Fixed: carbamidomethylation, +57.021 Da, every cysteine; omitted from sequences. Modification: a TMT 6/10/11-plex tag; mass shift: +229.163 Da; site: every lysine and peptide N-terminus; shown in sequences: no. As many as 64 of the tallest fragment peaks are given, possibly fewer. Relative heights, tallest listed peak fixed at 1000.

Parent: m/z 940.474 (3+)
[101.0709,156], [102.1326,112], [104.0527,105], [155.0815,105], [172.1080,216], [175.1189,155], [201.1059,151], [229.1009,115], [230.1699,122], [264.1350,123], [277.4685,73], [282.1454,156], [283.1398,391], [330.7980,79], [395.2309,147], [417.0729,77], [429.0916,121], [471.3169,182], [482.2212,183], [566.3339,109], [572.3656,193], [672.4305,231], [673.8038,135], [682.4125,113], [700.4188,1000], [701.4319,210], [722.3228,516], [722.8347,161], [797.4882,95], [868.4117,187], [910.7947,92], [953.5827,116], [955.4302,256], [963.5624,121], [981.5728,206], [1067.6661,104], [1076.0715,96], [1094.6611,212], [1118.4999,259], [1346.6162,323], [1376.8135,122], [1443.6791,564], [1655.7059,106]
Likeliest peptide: LQTQPPSLPGQPPMYSGTIDCFR - very strong
Modifications: only the fixed ones; Elemental formula: C122[13C]4H196N31[15N]O37S2; Theoretical neutral mass: 2818.3985 Da; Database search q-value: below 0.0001; Taxon: Rattus norvegicus; Precursor neutral mass: 2818.400 Da
Ions assigned:
[101.0709,156] "Imm-Q", [102.1326,112] "?", [104.0527,105] "Imm-M", [155.0815,105] "int PG", [172.1080,216] "?", [175.1189,155] "y1", [201.1059,151] "int PM-CO", [229.1009,115] "int PM", [230.1699,122] "tag ion", [264.1350,123] "int PPS-H2O", [277.4685,73] "?", [282.1454,156] "int PPS", [283.1398,391] "int PGQ", [330.7980,79] "?", [395.2309,147] "int PPSL", [417.0729,77] "?", [429.0916,121] "?", [471.3169,182] "b2", [482.2212,183] "y3", [566.3339,109] "?", [572.3656,193] "b3", [672.4305,231] "a4", [673.8038,135] "y11++", [682.4125,113] "b4-H2O", [700.4188,1000] "b4", [701.4319,210] "?", [722.3228,516] "y12++", [722.8347,161] "?", [797.4882,95] "b5", [868.4117,187] "y7", [910.7947,92] "?", [953.5827,116] "?", [955.4302,256] "y8", [963.5624,121] "b7-H2O", [981.5728,206] "b7", [1067.6661,104] "?", [1076.0715,96] "?", [1094.6611,212] "b8", [1118.4999,259] "y9", [1346.6162,323] "y11", [1376.8135,122] "?", [1443.6791,564] "y12", [1655.7059,106] "?"

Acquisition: Biological source: Rattus norvegicus. Sample details: strain: INS-1E; material: cell lysate; medium: Krebs-Ringer bicarbonate HEPES buffer; multiplexed conditions: high glucose 16.7 mM and low glucose 2.5 mM at 5, 30 and 60 min. Peptides were generated by digestion with trypsin. Spectra from LTQ Orbitrap Elite.